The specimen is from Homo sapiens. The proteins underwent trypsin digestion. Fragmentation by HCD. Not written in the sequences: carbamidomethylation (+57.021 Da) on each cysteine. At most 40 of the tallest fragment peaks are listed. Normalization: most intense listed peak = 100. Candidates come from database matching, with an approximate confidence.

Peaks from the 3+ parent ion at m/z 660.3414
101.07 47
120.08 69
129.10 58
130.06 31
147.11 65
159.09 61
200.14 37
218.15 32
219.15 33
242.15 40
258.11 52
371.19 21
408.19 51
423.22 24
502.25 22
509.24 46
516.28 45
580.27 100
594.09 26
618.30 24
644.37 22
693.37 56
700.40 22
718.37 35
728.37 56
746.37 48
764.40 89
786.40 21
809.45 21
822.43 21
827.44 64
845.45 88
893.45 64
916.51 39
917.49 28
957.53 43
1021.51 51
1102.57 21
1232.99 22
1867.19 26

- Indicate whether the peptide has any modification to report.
  Yes (oxidation on M18).

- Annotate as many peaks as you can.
  101.07 a1, 129.10 y1-H2O, 147.11 y1, 200.14 a2, 242.15 int IQ, 258.11 int QE, 371.19 int IQE, 408.19 y3, 502.25 y9-H2O 2+, 509.24 y4, 516.28 y5-CH4SO, 580.27 y5, 693.37 y6, 700.40 y7-CH4SO, 718.37 a8, 728.37 b8-H2O, 746.37 b8, 764.40 y7, 827.44 b9-H2O, 845.45 b9, 893.45 y8, 1021.51 y9

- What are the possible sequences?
  QVSSLSSGVIQEALATNM(ox)K
Conf.: 0.99
Close rivals: -

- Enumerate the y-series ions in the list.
  y1, y3, y4, y5, y6, y7, y8 and y9.